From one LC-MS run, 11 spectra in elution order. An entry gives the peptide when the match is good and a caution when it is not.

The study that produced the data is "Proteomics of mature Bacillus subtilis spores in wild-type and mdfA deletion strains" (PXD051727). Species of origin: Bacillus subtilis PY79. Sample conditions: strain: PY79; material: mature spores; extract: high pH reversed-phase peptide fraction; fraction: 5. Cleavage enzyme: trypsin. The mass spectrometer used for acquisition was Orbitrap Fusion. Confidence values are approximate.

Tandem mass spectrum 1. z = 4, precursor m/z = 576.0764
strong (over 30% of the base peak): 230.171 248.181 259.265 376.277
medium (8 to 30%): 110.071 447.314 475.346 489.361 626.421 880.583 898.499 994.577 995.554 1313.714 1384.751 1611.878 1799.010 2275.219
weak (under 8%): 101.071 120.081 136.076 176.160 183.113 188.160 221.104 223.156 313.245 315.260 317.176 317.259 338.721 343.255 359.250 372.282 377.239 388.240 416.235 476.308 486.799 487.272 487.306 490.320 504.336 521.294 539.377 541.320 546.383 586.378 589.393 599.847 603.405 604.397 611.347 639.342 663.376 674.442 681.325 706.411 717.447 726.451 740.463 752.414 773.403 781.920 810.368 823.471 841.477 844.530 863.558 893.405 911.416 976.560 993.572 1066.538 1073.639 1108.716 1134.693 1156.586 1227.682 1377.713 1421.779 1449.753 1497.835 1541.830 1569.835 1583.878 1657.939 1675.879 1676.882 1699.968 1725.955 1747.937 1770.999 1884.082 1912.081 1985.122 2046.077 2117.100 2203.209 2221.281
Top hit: no peptide assigned
Observed mass: 2300.276 Da
Part of the spectrum fits: [TMT6plex]-SFGC[Carbamidomethyl]ETVNVQK[TMT6plex]/3 at m/z 576.31, with y1 376.277, y2 504.336, b3 521.294, y3 603.405, b4 681.325, y4 717.447, b5 810.368, b6 911.416

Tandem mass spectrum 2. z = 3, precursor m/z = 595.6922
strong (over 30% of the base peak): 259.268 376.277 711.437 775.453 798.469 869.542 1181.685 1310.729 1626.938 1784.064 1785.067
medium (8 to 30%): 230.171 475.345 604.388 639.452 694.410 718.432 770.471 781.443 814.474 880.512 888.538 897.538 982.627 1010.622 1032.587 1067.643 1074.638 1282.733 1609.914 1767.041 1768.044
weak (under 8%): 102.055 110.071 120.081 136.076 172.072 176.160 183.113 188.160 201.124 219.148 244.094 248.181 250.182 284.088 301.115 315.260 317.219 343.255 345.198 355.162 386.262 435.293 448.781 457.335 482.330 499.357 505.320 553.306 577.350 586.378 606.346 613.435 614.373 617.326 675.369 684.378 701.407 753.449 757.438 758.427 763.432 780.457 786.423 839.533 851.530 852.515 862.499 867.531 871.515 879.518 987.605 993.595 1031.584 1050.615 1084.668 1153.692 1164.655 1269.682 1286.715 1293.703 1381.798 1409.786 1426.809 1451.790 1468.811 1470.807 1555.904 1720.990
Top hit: unidentified
Observed mass: 1784.055 Da

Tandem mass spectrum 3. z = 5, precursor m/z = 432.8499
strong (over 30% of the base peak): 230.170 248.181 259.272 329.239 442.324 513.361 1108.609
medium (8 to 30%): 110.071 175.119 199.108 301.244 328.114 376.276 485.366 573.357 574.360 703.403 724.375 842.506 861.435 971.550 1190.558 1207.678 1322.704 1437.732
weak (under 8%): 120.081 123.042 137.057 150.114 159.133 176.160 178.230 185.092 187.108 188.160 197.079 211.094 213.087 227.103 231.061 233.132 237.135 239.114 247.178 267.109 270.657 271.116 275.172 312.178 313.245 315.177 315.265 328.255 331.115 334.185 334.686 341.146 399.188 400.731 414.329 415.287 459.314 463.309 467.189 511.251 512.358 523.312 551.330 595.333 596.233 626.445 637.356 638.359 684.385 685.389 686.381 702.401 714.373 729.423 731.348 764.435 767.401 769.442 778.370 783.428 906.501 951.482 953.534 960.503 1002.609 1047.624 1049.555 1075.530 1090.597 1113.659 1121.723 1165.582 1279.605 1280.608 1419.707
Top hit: no reliable match
Observed mass: 2159.213 Da

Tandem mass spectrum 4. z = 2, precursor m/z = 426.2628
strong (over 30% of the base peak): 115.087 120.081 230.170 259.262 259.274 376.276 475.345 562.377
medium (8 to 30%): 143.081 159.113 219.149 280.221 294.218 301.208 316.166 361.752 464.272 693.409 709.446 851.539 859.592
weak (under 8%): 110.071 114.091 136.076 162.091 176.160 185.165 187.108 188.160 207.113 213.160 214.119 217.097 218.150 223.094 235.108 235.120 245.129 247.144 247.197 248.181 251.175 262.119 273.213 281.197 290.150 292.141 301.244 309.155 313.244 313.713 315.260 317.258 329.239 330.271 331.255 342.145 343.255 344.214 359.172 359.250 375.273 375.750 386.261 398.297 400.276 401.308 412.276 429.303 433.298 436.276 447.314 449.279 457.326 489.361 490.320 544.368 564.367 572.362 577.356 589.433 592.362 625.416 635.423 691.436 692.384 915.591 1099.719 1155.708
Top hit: not identified
Observed mass: 850.511 Da

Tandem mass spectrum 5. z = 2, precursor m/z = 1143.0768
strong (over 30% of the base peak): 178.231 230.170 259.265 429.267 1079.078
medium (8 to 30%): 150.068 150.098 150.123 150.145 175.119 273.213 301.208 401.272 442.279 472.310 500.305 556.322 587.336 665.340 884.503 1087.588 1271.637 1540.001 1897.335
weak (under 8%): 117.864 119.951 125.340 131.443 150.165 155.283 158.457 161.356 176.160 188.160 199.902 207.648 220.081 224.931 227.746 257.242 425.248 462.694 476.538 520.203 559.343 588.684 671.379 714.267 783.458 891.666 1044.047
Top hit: not identified
Observed mass: 2284.139 Da

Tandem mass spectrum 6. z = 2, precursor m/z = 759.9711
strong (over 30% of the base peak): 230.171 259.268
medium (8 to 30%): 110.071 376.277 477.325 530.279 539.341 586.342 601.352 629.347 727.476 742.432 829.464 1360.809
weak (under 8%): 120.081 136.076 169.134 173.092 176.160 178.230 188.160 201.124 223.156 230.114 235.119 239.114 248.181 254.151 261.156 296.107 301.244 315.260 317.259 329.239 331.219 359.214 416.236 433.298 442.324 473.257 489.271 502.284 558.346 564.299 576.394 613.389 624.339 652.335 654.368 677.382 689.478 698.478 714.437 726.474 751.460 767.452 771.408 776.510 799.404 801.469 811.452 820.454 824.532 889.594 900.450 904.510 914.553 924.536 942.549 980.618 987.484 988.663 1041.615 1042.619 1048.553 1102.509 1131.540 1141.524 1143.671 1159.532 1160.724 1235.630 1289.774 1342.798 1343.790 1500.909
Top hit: unidentified
Observed mass: 1517.928 Da
Part of the spectrum fits: [TMT6plex]-EGNVLSLVTK[TMT6plex]/2 at m/z 759.47, with y1 376.277, b2 416.236, y2 477.325, b3 530.279, y3 576.394, b4 629.347, y4 689.478, b5 742.432, y5 776.510, b6 829.464, y6 889.594, b7 942.549, y7 988.663, b8 1041.615

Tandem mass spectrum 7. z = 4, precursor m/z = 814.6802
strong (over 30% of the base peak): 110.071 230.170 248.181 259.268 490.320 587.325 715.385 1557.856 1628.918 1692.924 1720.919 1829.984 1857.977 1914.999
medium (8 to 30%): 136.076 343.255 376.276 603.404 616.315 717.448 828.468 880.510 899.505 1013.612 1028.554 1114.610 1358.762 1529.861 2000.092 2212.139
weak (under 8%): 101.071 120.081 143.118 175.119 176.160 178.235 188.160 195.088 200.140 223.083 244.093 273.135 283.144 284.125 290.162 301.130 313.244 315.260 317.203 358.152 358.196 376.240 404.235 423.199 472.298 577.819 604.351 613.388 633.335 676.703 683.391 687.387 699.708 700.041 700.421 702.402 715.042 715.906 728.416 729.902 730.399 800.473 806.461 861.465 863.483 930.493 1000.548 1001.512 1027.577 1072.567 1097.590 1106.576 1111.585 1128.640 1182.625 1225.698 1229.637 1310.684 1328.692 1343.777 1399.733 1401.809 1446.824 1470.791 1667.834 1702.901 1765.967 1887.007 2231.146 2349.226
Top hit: unassigned
Observed mass: 3254.692 Da

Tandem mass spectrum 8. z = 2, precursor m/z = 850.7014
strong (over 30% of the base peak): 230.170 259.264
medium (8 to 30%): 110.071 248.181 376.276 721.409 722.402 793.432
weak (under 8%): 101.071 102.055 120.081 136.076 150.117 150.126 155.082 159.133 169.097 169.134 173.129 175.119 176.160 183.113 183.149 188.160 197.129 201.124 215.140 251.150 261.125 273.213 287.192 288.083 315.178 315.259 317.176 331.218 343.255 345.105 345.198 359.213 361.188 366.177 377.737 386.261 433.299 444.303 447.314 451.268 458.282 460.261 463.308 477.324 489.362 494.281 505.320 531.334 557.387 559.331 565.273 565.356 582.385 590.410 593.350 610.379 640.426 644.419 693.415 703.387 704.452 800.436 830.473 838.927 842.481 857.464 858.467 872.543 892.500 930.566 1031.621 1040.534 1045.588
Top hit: unknown
Observed mass: 1699.388 Da

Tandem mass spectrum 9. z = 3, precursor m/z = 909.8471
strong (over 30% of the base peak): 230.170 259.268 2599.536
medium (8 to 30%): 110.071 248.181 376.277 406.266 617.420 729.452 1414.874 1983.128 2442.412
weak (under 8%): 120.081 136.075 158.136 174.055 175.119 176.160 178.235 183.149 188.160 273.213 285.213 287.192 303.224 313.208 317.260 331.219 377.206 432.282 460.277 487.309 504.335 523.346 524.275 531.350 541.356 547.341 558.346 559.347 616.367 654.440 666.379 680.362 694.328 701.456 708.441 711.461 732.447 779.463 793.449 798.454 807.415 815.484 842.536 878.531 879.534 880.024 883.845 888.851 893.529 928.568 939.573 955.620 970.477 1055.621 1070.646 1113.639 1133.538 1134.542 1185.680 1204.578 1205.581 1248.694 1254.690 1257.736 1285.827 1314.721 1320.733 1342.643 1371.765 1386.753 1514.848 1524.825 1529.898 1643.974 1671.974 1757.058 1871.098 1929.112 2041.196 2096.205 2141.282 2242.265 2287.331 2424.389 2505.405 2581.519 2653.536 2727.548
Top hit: [TMT6plex]-M[Oxidation]FVGLIIDDEK[TMT6plex]IM[Oxidation]DLQK[TMT6plex] (highly likely, 90%)
PTMs: a TMT 6/10/11-plex tag on the N-terminus, oxidation on M1, a TMT 6/10/11-plex tag on K11, oxidation on M13 and a TMT 6/10/11-plex tag on K17; Theoretical neutral mass: 2726.5207 Da; Precursor mass error: -0.4 ppm; Bonds covered: 8 of 16; Observed mass: 2726.519 Da
Ions assigned: {"y1": 376.277, "y2": 504.335, "y3": 617.420, "y4": 732.447, "b1": 377.206, "b2": 524.275, "b4": 680.362, "b5": 793.449, "y2-NH3": 487.309, "y5-CH4SO": 815.484, "y6-CH4SO": 928.568, "y7-CH4SO": 1285.827, "y8-CH4SO": 1414.874, "y9-CH4SO": 1529.898, "y12-CH4SO": 1871.098, "y14-CH4SO": 2041.196, "y16-CH4SO": 2287.331, "b2-CH4SO": 460.277, "b3-CH4SO": 559.347, "b4-CH4SO": 616.367, "b5-CH4SO": 729.452, "b6-CH4SO": 842.536, "b7-CH4SO": 955.620, "b8-CH4SO": 1070.646, "b9-CH4SO": 1185.680, "b10-CH4SO": 1314.721, "b11-CH4SO": 1671.974, "prec": 2727.548, "immonium F": 120.081, "cleaved tag": 230.170}

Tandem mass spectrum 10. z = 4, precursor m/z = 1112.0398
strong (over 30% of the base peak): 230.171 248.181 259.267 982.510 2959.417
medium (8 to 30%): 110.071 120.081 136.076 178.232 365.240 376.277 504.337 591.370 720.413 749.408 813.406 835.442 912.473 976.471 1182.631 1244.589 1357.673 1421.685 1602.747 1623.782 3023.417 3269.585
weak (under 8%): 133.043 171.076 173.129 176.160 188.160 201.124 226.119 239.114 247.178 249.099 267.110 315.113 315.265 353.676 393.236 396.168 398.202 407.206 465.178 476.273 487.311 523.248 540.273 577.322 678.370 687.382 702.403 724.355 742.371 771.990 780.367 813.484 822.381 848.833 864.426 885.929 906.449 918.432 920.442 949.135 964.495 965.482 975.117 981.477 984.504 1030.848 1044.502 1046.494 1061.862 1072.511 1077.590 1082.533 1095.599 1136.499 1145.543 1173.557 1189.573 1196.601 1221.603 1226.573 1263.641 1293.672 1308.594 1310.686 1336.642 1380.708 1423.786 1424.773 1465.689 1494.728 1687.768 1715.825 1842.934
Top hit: no peptide assigned
Observed mass: 4444.130 Da

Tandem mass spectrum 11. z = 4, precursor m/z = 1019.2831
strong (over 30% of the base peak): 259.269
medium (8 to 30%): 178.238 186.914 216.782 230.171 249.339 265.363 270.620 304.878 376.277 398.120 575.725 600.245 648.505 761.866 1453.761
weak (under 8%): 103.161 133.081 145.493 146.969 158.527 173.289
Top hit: no peptide assigned
Observed mass: 4073.103 Da